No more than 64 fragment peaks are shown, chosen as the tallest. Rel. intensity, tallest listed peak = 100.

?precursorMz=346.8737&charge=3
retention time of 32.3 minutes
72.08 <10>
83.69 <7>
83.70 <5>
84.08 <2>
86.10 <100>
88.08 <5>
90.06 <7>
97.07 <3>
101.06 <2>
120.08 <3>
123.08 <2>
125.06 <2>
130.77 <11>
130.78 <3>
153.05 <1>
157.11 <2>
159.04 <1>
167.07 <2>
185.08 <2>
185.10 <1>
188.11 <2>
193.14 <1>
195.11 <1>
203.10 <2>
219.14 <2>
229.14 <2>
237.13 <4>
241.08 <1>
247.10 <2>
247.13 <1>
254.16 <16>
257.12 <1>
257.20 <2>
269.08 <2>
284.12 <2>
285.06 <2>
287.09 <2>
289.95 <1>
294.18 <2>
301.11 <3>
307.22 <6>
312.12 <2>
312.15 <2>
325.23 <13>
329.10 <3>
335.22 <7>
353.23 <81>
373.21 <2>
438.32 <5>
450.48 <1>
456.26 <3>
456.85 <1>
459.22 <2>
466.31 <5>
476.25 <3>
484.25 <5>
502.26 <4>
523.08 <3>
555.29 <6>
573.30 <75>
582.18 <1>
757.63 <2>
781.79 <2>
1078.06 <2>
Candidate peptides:
1) RPVLPRTEA (99%)
Mods: none; Calculated mass: 1037.5982 Da; Matched intensity: 74%; Backbone bonds with an ion: 5 of 8; Order taken from the database: R1-P2, R6-E8
Annotated peaks:
72.08	imm V
86.10	imm L/I
90.06	y1
237.13	b2-NH3
254.16	b2
325.23	a3
335.22	b3-H2O
353.23	b3
438.32	a4
459.22	y4-NH3
466.31	b4
476.25	y4
484.25	internal-PRTE
555.29	y5-H2O
573.30	y5

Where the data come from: The sample was sourced from Homo sapiens. Sample details: material: leukemic blasts; clinical group: acute myeloid leukemia; extract: MHC class I peptides. Digestion protocol: none (no protease). The peptides were measured on Q Exactive HF.